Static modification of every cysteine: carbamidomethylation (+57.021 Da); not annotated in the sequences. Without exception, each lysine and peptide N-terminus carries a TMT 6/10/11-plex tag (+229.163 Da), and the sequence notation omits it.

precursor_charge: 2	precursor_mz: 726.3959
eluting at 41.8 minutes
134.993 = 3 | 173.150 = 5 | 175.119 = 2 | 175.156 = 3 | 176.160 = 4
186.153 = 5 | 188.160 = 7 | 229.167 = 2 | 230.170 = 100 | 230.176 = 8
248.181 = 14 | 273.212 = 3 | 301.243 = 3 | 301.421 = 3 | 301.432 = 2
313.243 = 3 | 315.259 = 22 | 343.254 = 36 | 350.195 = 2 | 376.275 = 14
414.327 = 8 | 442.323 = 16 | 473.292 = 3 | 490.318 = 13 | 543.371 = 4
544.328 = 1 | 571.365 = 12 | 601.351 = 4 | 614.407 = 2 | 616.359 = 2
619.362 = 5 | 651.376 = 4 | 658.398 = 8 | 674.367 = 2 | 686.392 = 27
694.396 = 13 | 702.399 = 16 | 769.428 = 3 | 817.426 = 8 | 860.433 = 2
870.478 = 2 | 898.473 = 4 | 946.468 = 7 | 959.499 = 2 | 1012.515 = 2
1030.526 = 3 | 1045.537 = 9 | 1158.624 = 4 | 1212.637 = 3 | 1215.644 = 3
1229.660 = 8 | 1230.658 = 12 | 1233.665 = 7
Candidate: LVEDM(ox)ENK
P(correct): 99%
Mods: oxidation on M5 | Precursor mass error: +2.0 ppm | Matched intensity: 73% | Organism: Mus musculus | Measured neutral mass: 1450.777 Da
Ion assignments: 230.170 = tag ion | 315.259 = a_1 | 343.254 = b_1 | 376.275 = y_1 | 414.327 = a_2 | 442.323 = b_2 | 473.292 = y_2-NH3 | 490.318 = y_2 | 543.371 = a_3 | 571.365 = b_3 | 601.351 = y_3-H2O | 619.362 = y_3 | 658.398 = a_4 | 686.392 = b_4 | 694.396 = prec-CH4SO 2+ | 702.399 = y_4-CH4SO | 769.428 = b_5-CH4SO | 817.426 = y_5-CH4SO | 898.473 = b_6-CH4SO | 946.468 = y_6-CH4SO | 1012.515 = b_7-CH4SO | 1045.537 = y_7-CH4SO

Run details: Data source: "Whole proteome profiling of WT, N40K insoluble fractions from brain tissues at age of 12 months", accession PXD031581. Sample species: Mus musculus. Sample details: run type: fraction series; material: hippocampus; time: 12 months of age; extract: RIPA-insoluble fraction (8 M urea, 2% SDS); tmt mix: wild type and N40K transgenic; fraction: 36. The digesting enzyme was trypsin. The fragmentation method was HCD, and the measurements were made on Q Exactive HF.